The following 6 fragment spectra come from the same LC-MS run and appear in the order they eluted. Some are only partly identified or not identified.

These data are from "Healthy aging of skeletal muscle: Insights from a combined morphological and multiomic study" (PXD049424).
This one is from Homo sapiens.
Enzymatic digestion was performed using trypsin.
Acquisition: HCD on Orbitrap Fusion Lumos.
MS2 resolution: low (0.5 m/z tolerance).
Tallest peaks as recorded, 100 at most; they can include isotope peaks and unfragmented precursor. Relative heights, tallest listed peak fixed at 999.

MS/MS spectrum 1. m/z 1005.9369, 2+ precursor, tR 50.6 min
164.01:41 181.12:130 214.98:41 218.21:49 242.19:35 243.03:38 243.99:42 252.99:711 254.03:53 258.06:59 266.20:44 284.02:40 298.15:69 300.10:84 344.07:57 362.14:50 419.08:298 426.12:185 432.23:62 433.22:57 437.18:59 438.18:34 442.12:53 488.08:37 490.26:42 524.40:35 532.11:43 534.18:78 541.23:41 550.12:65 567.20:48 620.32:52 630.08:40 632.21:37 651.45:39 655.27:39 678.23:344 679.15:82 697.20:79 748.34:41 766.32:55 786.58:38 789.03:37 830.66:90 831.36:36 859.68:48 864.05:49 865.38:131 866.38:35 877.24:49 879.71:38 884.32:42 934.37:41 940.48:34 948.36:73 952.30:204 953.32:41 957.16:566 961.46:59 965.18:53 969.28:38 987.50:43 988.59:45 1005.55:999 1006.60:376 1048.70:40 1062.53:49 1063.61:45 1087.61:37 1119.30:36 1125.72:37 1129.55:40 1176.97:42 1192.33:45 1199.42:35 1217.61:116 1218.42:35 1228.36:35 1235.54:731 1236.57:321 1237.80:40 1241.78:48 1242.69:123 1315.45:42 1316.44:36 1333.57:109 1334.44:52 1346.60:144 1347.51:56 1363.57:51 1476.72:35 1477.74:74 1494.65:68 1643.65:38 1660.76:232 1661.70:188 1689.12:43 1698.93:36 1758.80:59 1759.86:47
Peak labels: 218.21 = y(2)+, 362.14 = y(4)+, 419.08 = y(5)+, 534.18 = y(6)+, 697.20 = y(7)+, 1333.57 = y(12)+, 1758.80 = y(16)+, 252.99 = b(2)+, 437.18 = b(4)+, 550.12 = b(5)+, 678.23 = b(6)+, 961.46 = b(8)+, 1477.74 = b(12)+, 344.07 = y(4)-H2O+, 766.32 = y(8)-H3PO4+, 865.38 = y(9)-H3PO4+, 952.30 = y(10)-H3PO4+, 1235.54 = y(12)-H3PO4+, 1315.45 = y(12)-H2O+, 1363.57 = y(13)-H3PO4+, 1476.72 = y(14)-H3PO4+, 1643.65 = y(15)-H2O+, 1660.76 = y(16)-H3PO4+, 532.11 = b(5)-H2O+, 1129.55 = b(10)-H2O+, 1494.65 = b(13)-H3PO4+, 957.16 = precursor-H3PO4++, 679.15 = b(6)+ iso1, 866.38 = y(9)-H3PO4+ iso1, 953.32 = y(10)-H3PO4+ iso1, 1334.44 = y(12)+ iso1, 1759.86 = y(16)+ iso1
Sequences that fit:
1. HDPSLQPWSVS[Phospho]YDGGSAK, 0.90
2. HDPSLQPWS[Phospho]VSYDGGSAK, 0.05
The doubt is over which residue is modified.
Organism: Homo sapiens

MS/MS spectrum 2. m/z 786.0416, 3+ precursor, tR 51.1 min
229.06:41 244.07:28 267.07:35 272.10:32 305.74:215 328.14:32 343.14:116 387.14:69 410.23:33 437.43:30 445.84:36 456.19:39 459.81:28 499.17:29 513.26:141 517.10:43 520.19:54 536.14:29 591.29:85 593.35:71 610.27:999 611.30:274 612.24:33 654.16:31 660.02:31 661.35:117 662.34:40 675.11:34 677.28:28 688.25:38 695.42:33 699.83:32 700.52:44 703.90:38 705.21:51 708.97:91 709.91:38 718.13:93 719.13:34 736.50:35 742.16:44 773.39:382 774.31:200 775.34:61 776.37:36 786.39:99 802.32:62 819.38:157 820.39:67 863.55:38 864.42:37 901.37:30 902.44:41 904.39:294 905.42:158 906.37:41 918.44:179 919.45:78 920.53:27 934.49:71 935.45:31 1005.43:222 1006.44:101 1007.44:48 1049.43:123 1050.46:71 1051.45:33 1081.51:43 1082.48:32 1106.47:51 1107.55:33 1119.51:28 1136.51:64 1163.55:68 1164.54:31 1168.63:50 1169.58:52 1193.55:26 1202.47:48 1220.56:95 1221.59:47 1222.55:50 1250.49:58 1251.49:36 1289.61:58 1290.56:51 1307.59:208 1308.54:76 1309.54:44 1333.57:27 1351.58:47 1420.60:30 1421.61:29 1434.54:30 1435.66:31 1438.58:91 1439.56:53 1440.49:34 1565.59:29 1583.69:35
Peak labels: 272.10 = y(2)+, 343.14 = y(3)+, 456.19 = y(4)+, 513.26 = y(5)+, 610.27 = y(6)+, 305.74 = y(6)++, 773.39 = y(7)+, 904.39 = y(8)+, 1005.43 = y(9)+, 1106.47 = y(10)+, 1163.55 = y(11)+, 1220.56 = y(12)+, 1307.59 = y(13)+, 1438.58 = y(14)+, 244.07 = b(2)+, 520.19 = b(4)+, 591.29 = b(5)+, 819.38 = b(7)+, 918.44 = b(8)+, 1049.43 = b(9)+, 1136.51 = b(10)+, 1193.55 = b(11)+, 1250.49 = b(12)+, 1351.58 = b(13)+, 1583.69 = b(15)+, 1289.61 = y(13)-H2O+, 802.32 = b(7)-NH3+, 901.37 = b(8)-NH3+, 1119.51 = b(10)-NH3+, 1333.57 = b(13)-H2O+, 1435.66 = b(14)-NH3+, 718.13 = b(14)-H2O++ or b(14)-NH3++, 611.30 = y(6)+ iso1, 774.31 = y(7)+ iso1, 820.39 = b(7)+ iso1, 905.42 = y(8)+ iso1, 919.45 = b(8)+ iso1, 1006.44 = y(9)+ iso1, 1050.46 = b(9)+ iso1, 1107.55 = y(10)+ iso1, 1164.54 = y(11)+ iso1, 1221.59 = y(12)+ iso1, 1251.49 = b(12)+ iso1, 1308.54 = y(13)+ iso1, 1439.56 = y(14)+ iso1
Sequences that fit:
1. KDLYANNVMSGGTTMYPGIAD[Dehydrated]R, 0.85
Organism: Homo sapiens

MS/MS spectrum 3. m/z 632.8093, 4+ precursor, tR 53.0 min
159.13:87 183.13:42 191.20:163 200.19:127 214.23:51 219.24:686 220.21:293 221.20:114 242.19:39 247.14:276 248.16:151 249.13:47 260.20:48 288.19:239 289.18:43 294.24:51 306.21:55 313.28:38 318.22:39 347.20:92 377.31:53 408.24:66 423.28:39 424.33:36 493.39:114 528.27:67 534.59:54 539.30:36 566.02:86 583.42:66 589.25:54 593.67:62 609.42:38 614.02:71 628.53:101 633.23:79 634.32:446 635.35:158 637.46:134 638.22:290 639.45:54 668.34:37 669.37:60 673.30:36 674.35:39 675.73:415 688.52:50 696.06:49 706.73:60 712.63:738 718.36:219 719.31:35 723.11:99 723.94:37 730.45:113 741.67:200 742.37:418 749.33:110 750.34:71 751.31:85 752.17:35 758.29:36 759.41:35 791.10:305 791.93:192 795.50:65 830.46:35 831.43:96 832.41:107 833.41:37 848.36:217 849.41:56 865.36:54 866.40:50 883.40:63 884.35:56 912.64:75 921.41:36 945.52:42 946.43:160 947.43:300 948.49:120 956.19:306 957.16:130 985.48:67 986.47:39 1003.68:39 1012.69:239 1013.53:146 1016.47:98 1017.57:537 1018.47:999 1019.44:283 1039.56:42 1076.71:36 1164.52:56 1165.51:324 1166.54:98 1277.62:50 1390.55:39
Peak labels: 294.24 = y(2)+, 408.24 = y(3)+, 749.33 = y(6)+, 848.36 = y(7)+, 985.48 = y(8)+, 493.39 = y(8)++, 723.11 = y(12)++, 566.02 = y(14)+++, 912.64 = y(15)++, 956.19 = y(16)++, 1012.69 = y(17)++, 675.73 = y(17)+++, 1076.71 = y(18)++, 718.36 = y(18)+++, 741.67 = y(19)+++, 159.13 = b(2)+, 306.21 = b(3)+, 377.31 = b(4)+, 947.43 = b(9)+, 830.46 = y(7)-H2O+, 831.43 = y(7)-NH3+, 288.19 = b(3)-H2O+, 791.10 = y(13)++ or y(20)+++, 832.41 = b(15)-NH3++ or b(15)-H2O++, 628.53 = precursor-H2O++++, 849.41 = y(7)+ iso1, 948.49 = b(9)+ iso1, 986.47 = y(8)+ iso1
Sequences that fit:
1. GTFAQLSELHCDKLHVDPENFK, 0.85
2. GTFAALSELHC[Carbamidomethyl]DKLHVDPENFK, 0.10
The fragments do not clearly separate these candidates.

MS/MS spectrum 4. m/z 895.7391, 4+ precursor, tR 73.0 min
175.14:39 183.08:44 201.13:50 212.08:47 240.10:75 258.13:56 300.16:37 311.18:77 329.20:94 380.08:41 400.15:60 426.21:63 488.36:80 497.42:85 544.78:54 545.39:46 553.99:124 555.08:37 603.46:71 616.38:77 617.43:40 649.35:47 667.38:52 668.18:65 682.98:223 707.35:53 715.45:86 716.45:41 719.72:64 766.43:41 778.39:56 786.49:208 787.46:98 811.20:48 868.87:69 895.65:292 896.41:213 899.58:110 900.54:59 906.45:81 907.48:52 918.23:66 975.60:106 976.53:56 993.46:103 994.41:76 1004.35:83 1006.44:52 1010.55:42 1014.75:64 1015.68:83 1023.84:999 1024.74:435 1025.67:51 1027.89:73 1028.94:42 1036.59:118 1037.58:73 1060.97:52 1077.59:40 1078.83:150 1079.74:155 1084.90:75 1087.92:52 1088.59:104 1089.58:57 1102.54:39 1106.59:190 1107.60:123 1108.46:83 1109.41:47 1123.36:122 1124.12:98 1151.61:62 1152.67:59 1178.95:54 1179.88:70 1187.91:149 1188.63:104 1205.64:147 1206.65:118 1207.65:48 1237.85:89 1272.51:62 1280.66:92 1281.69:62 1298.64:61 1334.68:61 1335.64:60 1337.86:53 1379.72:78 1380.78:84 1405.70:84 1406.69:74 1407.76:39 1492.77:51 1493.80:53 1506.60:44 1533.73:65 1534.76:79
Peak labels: 175.14 = y(1)+, 488.36 = y(4)+, 616.38 = y(5)+, 715.45 = y(6)+, 786.49 = y(7)+, 899.58 = y(8)+, 1036.59 = y(9)+, 1151.61 = y(10)+, 1280.66 = y(11)+, 1379.72 = y(12)+, 1492.77 = y(13)+, 1023.84 = y(18)++, 682.98 = y(18)+++, 1123.36 = y(20)++, 1187.91 = y(21)++, 258.13 = b(3)+, 329.20 = b(4)+, 400.15 = b(5)+, 707.35 = b(8)+, 778.39 = b(9)+, 906.45 = b(10)+, 993.46 = b(11)+, 497.42 = b(11)++, 1106.59 = b(12)+, 553.99 = b(12)++, 1205.64 = b(13)+, 1334.68 = b(14)+, 1405.70 = b(15)+, 1533.73 = b(16)+, 240.10 = b(3)-H2O+, 311.18 = b(4)-H2O+, 1088.59 = b(12)-H2O+, 1188.63 = b(13)-NH3+, 617.43 = y(5)+ iso1, 716.45 = y(6)+ iso1, 787.46 = y(7)+ iso1, 900.54 = y(8)+ iso1, 907.48 = b(10)+ iso1, 994.41 = b(11)+ iso1, 1037.58 = y(9)+ iso1, 1107.60 = b(12)+ iso1, 1206.65 = b(13)+ iso1, 1281.69 = y(11)+ iso1, 1335.64 = b(14)+ iso1, 1380.78 = y(12)+ iso1, 1406.69 = b(15)+ iso1, 1493.80 = y(13)+ iso1
Sequences that fit:
1. GSLAAVAHAQSLVEAQPNVDKLVEDHLAVQSLIR as its M+1 isotope, 0.35
2. GSLAAVAHAQSLVEAQPN[Deamidated]VDKLVEDHLAVQSLIR, 0.25
3. GSLAAVAHAQSLVEAQ[Deamidated]PNVDKLVEDHLAVQSLIR, 0.10
4. GSLAAVAHAQSLVEAQPNVDKLVEDHLAVQ[Deamidated]SLIR, 0.10

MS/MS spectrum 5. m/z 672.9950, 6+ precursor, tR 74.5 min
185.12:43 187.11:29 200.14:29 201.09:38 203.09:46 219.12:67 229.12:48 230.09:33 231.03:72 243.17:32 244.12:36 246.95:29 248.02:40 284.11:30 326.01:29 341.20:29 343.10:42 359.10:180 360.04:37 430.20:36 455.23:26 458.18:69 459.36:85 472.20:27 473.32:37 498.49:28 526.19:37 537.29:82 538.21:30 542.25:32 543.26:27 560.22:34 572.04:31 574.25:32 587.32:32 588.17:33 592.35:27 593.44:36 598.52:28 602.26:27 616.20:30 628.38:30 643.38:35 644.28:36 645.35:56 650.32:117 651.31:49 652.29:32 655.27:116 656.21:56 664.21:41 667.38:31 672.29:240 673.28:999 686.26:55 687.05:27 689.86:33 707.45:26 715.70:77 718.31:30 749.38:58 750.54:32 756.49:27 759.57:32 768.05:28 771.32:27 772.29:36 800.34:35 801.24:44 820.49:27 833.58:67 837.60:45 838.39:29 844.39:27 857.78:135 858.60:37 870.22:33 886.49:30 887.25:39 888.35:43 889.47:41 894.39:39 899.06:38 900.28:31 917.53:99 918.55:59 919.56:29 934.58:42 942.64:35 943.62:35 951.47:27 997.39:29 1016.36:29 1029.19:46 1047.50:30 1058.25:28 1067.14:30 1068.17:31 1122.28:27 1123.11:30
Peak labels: 537.29 = y(4)+, 650.32 = y(5)+, 749.38 = y(6)+, 820.49 = y(7)+, 917.53 = y(8)+, 459.36 = y(8)++, 231.03 = b(2)+, 359.10 = b(3)+, 458.18 = b(4)+, 243.17 = y(2)-NH3+, 203.09 = a(2)+, 430.20 = a(4)+, 360.04 = b(3)+ iso1, 538.21 = y(4)+ iso1, 651.31 = y(5)+ iso1, 750.54 = y(6)+ iso1, 918.55 = y(8)+ iso1
Sequences that fit:
1. DDQVFPMNPPKYDKIEDMAMMTHLHEPAVLYNLK as its M+2 isotope, 0.95

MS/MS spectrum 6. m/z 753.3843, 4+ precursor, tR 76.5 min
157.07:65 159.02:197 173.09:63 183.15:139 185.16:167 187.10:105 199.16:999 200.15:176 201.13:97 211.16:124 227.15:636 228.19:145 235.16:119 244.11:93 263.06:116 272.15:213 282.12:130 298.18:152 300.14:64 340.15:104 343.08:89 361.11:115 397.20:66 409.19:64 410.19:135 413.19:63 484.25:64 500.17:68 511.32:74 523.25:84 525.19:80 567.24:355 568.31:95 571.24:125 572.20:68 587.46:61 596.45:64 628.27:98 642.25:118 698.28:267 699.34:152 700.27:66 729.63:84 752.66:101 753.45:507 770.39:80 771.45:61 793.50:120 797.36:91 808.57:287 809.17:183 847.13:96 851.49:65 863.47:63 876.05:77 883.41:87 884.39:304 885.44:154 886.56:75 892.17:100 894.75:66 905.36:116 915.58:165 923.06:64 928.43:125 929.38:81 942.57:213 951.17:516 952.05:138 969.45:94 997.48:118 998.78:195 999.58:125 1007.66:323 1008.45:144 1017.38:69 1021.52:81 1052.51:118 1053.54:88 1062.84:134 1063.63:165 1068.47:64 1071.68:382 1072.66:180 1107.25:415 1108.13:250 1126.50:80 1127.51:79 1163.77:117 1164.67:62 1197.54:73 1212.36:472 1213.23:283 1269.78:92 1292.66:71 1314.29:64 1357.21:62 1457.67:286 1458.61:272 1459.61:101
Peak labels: 272.15 = y(2)+, 409.19 = y(3)+, 567.24 = y(5)+, 698.28 = y(6)+, 884.39 = y(7)+, 997.48 = y(8)+, 1126.50 = y(9)+, 1197.54 = y(10)+, 1457.67 = y(12)+, 793.50 = y(13)++, 915.58 = y(15)++, 951.17 = y(16)++, 1007.66 = y(17)++, 1071.68 = y(18)++, 1107.25 = y(19)++, 1163.77 = y(20)++, 1212.36 = y(21)++, 808.57 = y(21)+++, 1269.78 = y(22)++, 876.05 = y(23)+++, 227.15 = b(2)+, 298.18 = b(3)+, 587.46 = b(6)+, 797.36 = b(8)+, 942.57 = b(18)++, 1063.63 = b(20)++, 157.07 = y(1)-H2O+, 199.16 = a(2)+, 159.02 = immonium W, 568.31 = y(5)+ iso1, 699.34 = y(6)+ iso1, 885.44 = y(7)+ iso1, 1458.61 = y(12)+ iso1
Sequences that fit:
1. LLASSDPLAQIAEDKPYAELWMGTHPR as its M+1 isotope, 0.90
Organism: Homo sapiens